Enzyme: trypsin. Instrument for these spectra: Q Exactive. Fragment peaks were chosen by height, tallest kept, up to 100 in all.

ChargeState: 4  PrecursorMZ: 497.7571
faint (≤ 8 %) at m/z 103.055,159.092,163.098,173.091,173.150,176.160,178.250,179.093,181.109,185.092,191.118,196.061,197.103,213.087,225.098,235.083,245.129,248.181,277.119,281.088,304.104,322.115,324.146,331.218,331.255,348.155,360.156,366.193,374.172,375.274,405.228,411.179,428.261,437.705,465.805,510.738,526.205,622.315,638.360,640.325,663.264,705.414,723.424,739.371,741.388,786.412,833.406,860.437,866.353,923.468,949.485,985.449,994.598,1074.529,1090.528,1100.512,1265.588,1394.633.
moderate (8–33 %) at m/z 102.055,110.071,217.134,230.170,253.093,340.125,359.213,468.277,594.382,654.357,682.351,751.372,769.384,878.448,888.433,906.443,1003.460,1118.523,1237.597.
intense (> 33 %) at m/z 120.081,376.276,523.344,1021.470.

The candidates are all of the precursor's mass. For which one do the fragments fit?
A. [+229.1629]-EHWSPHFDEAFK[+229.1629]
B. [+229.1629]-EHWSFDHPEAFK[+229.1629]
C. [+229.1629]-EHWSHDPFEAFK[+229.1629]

Final answer: C, [+229.1629]-EHWSHDPFEAFK[+229.1629].

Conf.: 0.99
Interpreted peaks:
ion	m/z
imm(E)	102.06
imm(H)	110.07
imm(F)	120.08
imm(W)	159.09
internal DP-CO	185.09
internal SH-CO	197.10
internal DP	213.09
internal PF-CO	217.13
internal SH	225.10
whole tag	230.17
internal PF	245.13
internal HD	253.09
internal FE	277.12
internal SHD-H2O	322.12
internal HW	324.15
a1	331.22
internal SHD	340.13
internal FEA	348.16
b1	359.21
internal DPF	360.16
internal PFE	374.17
y1	376.28
internal HWS	411.18
a2	468.28
y2	523.34
internal WSHD	526.21
y3	594.38
a3	654.36
b3	682.35
y4-H2O	705.41
y4	723.42
a4	741.39
b4-H2O	751.37
b4	769.38
a5	878.45
b5-H2O	888.43
b5	906.44
b6-H2O	1003.46
b6	1021.47
a7	1090.53
b7-H2O	1100.51
b7	1118.52
a8	1237.60
b8	1265.59
b9	1394.63